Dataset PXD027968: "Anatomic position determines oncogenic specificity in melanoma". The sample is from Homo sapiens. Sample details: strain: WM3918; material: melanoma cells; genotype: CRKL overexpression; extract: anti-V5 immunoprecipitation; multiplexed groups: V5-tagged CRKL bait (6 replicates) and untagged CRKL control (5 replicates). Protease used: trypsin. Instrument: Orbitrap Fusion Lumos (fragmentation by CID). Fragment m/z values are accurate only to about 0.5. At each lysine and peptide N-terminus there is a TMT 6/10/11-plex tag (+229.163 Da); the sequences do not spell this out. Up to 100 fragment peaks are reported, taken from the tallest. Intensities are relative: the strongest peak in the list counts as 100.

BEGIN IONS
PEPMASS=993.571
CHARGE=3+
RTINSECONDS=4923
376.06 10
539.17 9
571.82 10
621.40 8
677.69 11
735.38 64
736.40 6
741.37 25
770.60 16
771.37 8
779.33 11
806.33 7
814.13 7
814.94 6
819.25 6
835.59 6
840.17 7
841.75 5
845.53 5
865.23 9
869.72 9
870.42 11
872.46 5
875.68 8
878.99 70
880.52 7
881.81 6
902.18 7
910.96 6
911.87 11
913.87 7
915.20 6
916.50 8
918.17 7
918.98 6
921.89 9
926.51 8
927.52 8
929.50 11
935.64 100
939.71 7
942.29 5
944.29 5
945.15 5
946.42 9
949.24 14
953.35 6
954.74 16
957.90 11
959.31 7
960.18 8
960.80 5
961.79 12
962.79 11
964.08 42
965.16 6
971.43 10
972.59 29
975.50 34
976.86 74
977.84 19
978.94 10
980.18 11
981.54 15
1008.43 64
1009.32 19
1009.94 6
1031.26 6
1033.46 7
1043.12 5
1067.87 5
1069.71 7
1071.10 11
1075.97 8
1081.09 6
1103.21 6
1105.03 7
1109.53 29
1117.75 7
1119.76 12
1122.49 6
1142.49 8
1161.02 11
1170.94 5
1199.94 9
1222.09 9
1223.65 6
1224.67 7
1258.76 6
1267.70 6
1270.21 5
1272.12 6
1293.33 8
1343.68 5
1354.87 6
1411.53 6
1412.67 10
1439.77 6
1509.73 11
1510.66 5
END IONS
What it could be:
1) VTEKPEVIDASELTPAVTTYK 0.99
PTMs: only the fixed ones
Chemical formula: C126[13C]12H227N26[15N]3O42
Calculated mass: 2977.6832 Da
Matched intensity: 44%
Bond coverage: 11 of 20
From protein: Immunoglobulin G-binding protein G (spg, P06654)
Location: 280-300
Neutral mass: 2977.691 Da
Peptide ends: one end was not made by the enzyme
Peak identities: b(13)++ 935.64; b(14)-H2O++ 976.86; b(12)++ 878.99; y(7) 1008.43; b(9)++ 735.38; y(8) 1109.53; y(4) 741.37; y(7) iso1 1009.32; b(17)++ 1119.76; b(12)-NH3++ or b(12)-H2O++ 870.42; y(12) 1509.73; y(1) 376.06; b(6)++ 571.82; y(2) 539.17; b(7)++ 621.40; b(20)-H2O++ 1293.33; b(4) 916.50; b(7)-NH3 1224.67; b(8) 1354.87; b(7)-H2O 1223.65; y(12) iso1 1510.66